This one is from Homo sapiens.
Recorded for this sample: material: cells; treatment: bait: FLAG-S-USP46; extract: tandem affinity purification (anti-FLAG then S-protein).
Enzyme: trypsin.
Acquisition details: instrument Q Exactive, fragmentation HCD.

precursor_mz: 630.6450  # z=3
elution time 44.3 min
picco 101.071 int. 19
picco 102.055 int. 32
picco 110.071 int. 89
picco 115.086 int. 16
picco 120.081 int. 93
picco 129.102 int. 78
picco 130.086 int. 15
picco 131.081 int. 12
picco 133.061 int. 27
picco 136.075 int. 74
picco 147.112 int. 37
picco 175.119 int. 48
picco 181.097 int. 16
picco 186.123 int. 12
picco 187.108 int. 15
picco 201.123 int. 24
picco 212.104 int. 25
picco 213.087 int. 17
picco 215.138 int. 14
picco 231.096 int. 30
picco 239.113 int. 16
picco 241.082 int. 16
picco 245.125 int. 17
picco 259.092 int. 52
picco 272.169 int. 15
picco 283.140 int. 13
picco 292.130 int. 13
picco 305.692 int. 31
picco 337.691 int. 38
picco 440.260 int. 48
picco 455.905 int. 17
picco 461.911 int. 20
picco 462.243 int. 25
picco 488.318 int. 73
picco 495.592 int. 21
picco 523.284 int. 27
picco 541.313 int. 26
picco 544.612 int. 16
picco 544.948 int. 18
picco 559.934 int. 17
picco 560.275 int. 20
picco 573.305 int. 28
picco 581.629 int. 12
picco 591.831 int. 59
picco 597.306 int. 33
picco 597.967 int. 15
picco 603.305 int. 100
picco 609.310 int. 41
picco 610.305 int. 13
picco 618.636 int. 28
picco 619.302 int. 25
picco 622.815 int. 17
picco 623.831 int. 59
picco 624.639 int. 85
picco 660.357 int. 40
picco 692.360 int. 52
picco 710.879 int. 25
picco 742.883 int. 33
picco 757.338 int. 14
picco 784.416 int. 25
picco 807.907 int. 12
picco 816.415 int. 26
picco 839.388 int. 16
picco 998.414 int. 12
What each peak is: 120.08 imm F, 110.07 imm H, 624.64 prec-H2O³⁺, 623.83 y11²⁺, 591.83 y11-CH4SO²⁺, 692.36 y12²⁺, 259.09 b2, 175.12 y1, 609.31 prec-CH4SO³⁺, 660.36 y12-CH4SO²⁺, 337.69 y5²⁺, 742.88 y13²⁺, 102.06 a1, 305.69 y5-CH4SO²⁺, 231.10 a2, 573.31 y10²⁺, 816.42 y14²⁺, 710.88 y13-CH4SO²⁺, 784.42 y14-CH4SO²⁺, 495.59 y13³⁺, 544.95 y14³⁺ 13C, 241.08 b2-H2O, 544.61 y14³⁺, 272.17 y2, 807.91 y14-NH3²⁺
ID: EEFTHTTLAADVM[+15.9949]RPR, near certain, 99%
PTMs: oxidation on M13; Formula: C80H128N24O27S; Calculated monoisotopic mass: 1888.9101 Da; Precursor mass error: +1.6 ppm; Share of listed intensity explained: 49%; Bonds covered: 8 of 15; Protein match: H(+)/Cl(-) exchange transporter 3 (CLCN3, P51790); Organism: Homo sapiens; Neutral mass: 1888.913 Da; Order not shown by the fragments: T7-D11, V12-R14